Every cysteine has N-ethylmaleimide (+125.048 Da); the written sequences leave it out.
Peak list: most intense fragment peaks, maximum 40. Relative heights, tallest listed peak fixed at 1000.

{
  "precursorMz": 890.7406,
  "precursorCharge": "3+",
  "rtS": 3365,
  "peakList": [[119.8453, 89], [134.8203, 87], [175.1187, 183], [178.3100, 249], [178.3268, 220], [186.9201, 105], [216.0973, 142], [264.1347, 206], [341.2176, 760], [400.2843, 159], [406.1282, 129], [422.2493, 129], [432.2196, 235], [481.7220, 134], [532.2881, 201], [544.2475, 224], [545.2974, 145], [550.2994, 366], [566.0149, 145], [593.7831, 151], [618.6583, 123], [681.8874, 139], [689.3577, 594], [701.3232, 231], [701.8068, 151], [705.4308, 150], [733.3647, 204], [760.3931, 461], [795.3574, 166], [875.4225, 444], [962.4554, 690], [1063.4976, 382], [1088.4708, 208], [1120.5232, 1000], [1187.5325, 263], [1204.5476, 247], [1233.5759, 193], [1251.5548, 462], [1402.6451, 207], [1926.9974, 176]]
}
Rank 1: QYLIDHGYDVSQMGTSDAGSIQER [90%]
Modified residues: none
Chemical formula: C112H172N32O42S
Calculated mass: 2669.2028 Da
Mass error: -1.0 ppm
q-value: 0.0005
Fragment annotation: 1120.5232 y11; 962.4554 y9; 689.3577 y6; 1251.5548 y12; 760.3931 y7; 875.4225 y8; 1063.4976 y10; 1187.5325 b10-NH3; 1204.5476 b10; 432.2196 y3; 701.3232 b12-H2O++; 544.2475 b9-H2O++; 1088.4708 b9-NH3; 1402.6451 b12-NH3; 264.1347 a2; 175.1187 y1; 795.3574 b14-H2O++; 701.8068 b12-NH3++; 593.7831 b10-H2O++; 545.2974 y4; 216.0973 int SQ; 481.7220 y9++

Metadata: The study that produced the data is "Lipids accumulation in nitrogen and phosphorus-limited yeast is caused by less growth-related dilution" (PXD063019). Species in the dataset: Yarrowia lipolytica and Rhodotorula toruloides. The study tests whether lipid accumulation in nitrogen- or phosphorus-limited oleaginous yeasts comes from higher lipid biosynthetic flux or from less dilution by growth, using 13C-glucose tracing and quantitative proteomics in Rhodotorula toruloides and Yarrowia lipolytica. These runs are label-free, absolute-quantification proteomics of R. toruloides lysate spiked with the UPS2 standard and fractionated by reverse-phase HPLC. Recorded for this sample: strain: IFO0880; material: cells; method: label-free data-dependent acquisition, Orbitrap Fusion Lumos. Proteins were digested with trypsin. For these spectra the fragmentation method was HCD.